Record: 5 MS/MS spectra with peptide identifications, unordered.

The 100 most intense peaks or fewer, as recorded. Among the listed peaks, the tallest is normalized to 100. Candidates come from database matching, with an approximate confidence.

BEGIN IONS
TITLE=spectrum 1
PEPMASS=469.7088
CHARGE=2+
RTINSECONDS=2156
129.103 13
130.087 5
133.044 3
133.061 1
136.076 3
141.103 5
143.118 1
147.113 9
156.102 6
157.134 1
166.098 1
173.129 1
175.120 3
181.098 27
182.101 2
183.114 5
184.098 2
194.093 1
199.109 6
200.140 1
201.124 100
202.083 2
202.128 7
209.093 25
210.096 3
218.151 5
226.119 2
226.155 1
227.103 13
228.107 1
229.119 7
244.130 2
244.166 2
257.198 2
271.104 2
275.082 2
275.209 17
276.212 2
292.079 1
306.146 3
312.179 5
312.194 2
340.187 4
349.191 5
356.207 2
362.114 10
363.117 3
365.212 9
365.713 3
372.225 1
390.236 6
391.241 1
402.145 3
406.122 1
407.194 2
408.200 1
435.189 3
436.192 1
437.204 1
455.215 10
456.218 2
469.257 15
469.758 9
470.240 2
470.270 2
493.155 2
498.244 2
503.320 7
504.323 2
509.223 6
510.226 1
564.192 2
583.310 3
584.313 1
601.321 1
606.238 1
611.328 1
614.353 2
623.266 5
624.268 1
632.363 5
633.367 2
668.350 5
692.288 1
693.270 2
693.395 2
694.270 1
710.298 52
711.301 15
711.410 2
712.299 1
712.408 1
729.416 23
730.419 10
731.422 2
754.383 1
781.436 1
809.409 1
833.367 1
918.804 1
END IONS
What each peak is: y(1)-H2O = 129.10, y(1)-NH3 = 130.09, C(cam) immonium = 133.04, y(1) = 147.11, y(2)-H2O = 200.14, a(2) = 201.12, SN internal = 202.08, a(2) iso1 = 202.13, y(2) = 218.15, b(2) = 229.12, NC[Carbamidomethyl] internal = 275.08, C[Carbamidomethyl]M internal = 292.08, y(3) = 349.19, SNC[Carbamidomethyl] internal = 362.11, C[Carbamidomethyl]MA internal = 363.12, NC[Carbamidomethyl]M internal = 406.12, SNC[Carbamidomethyl]M internal = 493.16, y(4) = 509.22, y(4) iso1 = 510.23, y(5)-NH3 = 606.24, y(5) = 623.27, y(5) iso1 = 624.27, y(6)-H2O = 692.29, y(6)-NH3 = 693.27, y(6)-NH3 iso1 = 694.27, y(6) = 710.30, y(6) iso1 = 711.30, y(6) iso2 = 712.30
Sequence: DISNC[Carbamidomethyl]MAK (99%)
Theoretical neutral mass: 937.3997 Da; Precursor error: +3.5 ppm; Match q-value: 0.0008; Stretches of unproven order: D1-I2

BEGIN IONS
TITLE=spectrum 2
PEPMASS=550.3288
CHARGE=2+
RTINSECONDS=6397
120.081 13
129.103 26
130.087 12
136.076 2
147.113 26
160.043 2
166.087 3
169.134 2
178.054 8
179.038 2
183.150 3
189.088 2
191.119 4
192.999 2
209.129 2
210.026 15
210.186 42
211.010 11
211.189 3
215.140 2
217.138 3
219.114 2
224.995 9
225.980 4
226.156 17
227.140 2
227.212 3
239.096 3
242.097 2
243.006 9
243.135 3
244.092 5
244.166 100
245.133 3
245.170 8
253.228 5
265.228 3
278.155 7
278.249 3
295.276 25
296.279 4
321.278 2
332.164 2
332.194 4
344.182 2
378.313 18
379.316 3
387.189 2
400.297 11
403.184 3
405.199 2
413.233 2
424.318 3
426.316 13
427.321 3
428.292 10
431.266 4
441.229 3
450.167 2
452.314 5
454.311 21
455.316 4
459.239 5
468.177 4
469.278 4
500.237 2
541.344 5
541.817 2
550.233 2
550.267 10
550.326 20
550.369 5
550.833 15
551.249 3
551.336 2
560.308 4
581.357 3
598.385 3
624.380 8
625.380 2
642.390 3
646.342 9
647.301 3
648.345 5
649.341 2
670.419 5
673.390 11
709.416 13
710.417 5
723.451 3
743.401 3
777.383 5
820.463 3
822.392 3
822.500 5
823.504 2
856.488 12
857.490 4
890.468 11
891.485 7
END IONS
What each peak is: y(1)-H2O = 129.10, y(1)-NH3 = 130.09, y(1) = 147.11, y(2)-H2O = 226.16, y(2)-NH3 = 227.14, y(2) = 244.17, y(2) iso1 = 245.17, parent-NH3++ = 541.82, parent++ = 550.33, y(6) = 673.39, b(7)-H2O = 723.45, b(8) = 856.49, b(8) iso1 = 857.49
Sequence: KQGIVKSDPK (90%)
Theoretical neutral mass: 1098.6397 Da; Precursor error: +3.0 ppm; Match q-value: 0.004; Stretches of unproven order: K1-I4, V5-D8

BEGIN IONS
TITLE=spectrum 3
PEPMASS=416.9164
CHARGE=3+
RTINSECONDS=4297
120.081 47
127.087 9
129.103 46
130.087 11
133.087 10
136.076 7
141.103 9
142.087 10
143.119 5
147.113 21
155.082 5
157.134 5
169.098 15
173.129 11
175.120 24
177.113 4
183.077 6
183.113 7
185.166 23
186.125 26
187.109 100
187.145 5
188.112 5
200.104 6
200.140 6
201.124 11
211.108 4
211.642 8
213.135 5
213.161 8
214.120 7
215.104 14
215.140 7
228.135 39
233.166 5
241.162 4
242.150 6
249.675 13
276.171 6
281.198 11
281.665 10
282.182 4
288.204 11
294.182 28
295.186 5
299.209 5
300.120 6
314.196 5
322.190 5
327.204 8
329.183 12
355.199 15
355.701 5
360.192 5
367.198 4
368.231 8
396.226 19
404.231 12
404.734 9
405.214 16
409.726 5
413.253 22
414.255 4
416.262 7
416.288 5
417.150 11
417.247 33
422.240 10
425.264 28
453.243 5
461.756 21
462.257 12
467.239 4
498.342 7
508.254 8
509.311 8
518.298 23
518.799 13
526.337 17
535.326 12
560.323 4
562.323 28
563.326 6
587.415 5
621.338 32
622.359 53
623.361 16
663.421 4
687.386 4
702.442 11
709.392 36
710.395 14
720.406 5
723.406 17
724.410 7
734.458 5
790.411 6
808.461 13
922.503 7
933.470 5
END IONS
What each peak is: F immonium = 120.08, y(1)-H2O = 129.10, y(1)-NH3 = 130.09, b(3)-H2O++ = 141.10, y(1) = 147.11, b(2)-NH3 = 169.10, b(2) = 186.13, y(2)-H2O = 276.17, b(3)-H2O = 281.20, b(3)-NH3 = 282.18, y(2) = 294.18, y(2) iso1 = 295.19, b(3) = 299.21, b(6)++ = 314.20, NIT internal = 329.18, b(4)-NH3 = 396.23, y(3)-H2O = 404.23, y(3)-NH3 = 405.21, b(4) = 413.25, b(4) iso1 = 414.26, y(3) = 422.24, a(5) = 498.34, b(5)-NH3 = 509.31, y(4)-NH3 = 518.30, b(5) = 526.34, y(4) = 535.33, y(5) = 622.36, y(5) iso1 = 623.36, y(6) = 723.41, y(6) iso1 = 724.41
Sequence: GKLNITSLQFK (99%)
Theoretical neutral mass: 1247.7238 Da; Precursor error: +2.9 ppm; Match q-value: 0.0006; Stretches of unproven order: G1-K2

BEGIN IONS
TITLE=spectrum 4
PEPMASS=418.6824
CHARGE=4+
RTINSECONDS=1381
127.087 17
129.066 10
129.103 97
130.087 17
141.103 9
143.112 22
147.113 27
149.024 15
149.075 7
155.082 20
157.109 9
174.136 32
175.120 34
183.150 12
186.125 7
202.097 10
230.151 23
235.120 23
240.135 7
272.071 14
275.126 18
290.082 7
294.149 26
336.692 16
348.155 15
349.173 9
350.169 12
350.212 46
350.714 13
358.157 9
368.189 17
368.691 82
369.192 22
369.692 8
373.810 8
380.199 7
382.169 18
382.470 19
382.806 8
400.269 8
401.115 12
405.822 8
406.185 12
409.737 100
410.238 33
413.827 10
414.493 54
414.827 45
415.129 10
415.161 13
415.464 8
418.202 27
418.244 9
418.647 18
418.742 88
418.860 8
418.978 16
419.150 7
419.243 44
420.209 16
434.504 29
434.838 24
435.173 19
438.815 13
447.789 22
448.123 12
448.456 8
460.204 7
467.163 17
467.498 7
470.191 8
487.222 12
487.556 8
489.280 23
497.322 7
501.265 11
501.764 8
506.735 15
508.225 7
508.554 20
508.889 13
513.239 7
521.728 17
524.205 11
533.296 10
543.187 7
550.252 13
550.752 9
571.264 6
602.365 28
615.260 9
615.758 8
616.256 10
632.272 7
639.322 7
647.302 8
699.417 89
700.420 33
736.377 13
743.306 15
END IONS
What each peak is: y(1)-H2O = 129.10, y(1)-NH3 = 130.09, y(1) = 147.11, y(2)-CH4SO = 230.15, y(2) = 294.15, y(6)-H2O++ = 382.17, y(4)-CH4SO = 460.20, y(4) = 524.21, b(10)++ = 632.27
Sequence: MQC[Carbamidomethyl]EVKDEKDDM[Oxidation]K (90%)
Theoretical neutral mass: 1670.6950 Da; Precursor error: +3.3 ppm; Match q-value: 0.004; Stretches of unproven order: M1-K9

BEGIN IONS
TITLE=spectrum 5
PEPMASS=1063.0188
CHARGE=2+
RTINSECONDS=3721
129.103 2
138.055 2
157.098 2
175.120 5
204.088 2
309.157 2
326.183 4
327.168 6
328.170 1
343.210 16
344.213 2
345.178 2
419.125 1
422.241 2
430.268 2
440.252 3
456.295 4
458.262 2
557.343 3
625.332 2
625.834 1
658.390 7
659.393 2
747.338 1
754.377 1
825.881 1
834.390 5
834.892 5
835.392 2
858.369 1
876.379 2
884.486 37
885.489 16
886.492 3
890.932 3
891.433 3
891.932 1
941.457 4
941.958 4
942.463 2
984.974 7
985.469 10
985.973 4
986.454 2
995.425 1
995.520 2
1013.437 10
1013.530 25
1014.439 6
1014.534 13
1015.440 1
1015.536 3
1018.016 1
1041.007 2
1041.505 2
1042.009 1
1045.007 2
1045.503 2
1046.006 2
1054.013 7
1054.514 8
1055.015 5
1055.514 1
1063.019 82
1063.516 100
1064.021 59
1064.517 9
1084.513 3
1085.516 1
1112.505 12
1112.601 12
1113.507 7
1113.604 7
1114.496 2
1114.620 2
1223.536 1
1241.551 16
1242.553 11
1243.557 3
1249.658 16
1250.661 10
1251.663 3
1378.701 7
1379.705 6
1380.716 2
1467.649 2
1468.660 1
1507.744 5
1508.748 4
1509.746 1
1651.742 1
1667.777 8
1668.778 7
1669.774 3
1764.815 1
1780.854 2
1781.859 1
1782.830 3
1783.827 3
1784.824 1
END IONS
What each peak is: a(2) = 129.10, b(2) = 157.10, y(1) = 175.12, y(3)-NH3 = 326.18, b(4)-H2O = 327.17, b(4)-H2O iso1 = 328.17, y(3) = 343.21, y(3) iso1 = 344.21, b(4) = 345.18, C[Carbamidomethyl]EE internal = 419.13, a(5) = 430.27, b(5)-H2O = 440.25, y(4) = 456.30, b(5) = 458.26, y(5) = 557.34, y(11)++ = 625.33, y(11)++ iso1 = 625.83, y(6) = 658.39, y(6) iso1 = 659.39, b(7) = 747.34, y(13)++ = 754.38, y(14)-NH3++ = 825.88, y(14)++ = 834.39, y(14)++ iso1 = 834.89, y(14)++ iso2 = 835.39, b(8)-H2O = 858.37, b(8) = 876.38, y(8) = 884.49, y(8) iso1 = 885.49, y(8) iso2 = 886.49, y(15)++ = 890.93, y(15)++ iso1 = 891.43, y(15)++ iso2 = 891.93, y(16)++ = 941.46, y(16)++ iso1 = 941.96, y(16)++ iso2 = 942.46, y(17)++ = 984.97, y(17)++ iso1 = 985.47, y(17)++ iso2 = 985.97, b(9)-H2O = 995.43, y(9)-H2O = 995.52, b(9) = 1013.44, y(9) = 1013.53, b(9) iso1 = 1014.44, y(9) iso1 = 1014.53, b(9) iso2 = 1015.44, y(9) iso2 = 1015.54, parent-H2O++ = 1054.01, parent-H2O++ iso1 = 1054.51, parent-H2O++ iso2 = 1055.02, parent-H2O++ iso3 = 1055.51, parent++ = 1063.02, parent++ iso1 = 1063.52, parent++ iso2 = 1064.02, parent++ iso3 = 1064.52, a(10) = 1084.51, a(10) iso1 = 1085.52, b(10) = 1112.51, y(10) = 1112.60, b(10) iso1 = 1113.51, y(10) iso1 = 1113.60, b(11)-H2O = 1223.54, b(11) = 1241.55, b(11) iso1 = 1242.55, b(11) iso2 = 1243.56, y(11) = 1249.66, y(11) iso1 = 1250.66, y(11) iso2 = 1251.66, y(12) = 1378.70, y(12) iso1 = 1379.71, y(12) iso2 = 1380.72, b(13) = 1467.65, b(13) iso1 = 1468.66, y(13) = 1507.74, y(13) iso1 = 1508.75, y(13) iso2 = 1509.75, b(15)-H2O = 1651.74, y(14) = 1667.78, y(14) iso1 = 1668.78, y(14) iso2 = 1669.77, b(16)-H2O = 1764.82, y(15) = 1780.85, y(15) iso1 = 1781.86, b(16) = 1782.83, b(16) iso1 = 1783.83, b(16) iso2 = 1784.82
Sequence: GVSTLC[Carbamidomethyl]EEHVEPETTLPAR (99%)
Theoretical neutral mass: 2124.0157 Da; Precursor error: +3.4 ppm; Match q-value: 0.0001; Stretches of unproven order: G1-V2, P12-E13, P17-A18

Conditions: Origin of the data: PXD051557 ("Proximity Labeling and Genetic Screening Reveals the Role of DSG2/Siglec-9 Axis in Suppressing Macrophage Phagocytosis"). Species: Homo sapiens. Sample details: strain: A375 melanoma cell line; material: cells; extract: streptavidin enrichment of biotinylated proteins. Digest: trypsin. The measurements used Q Exactive as the mass spectrometer and HCD for fragmentation.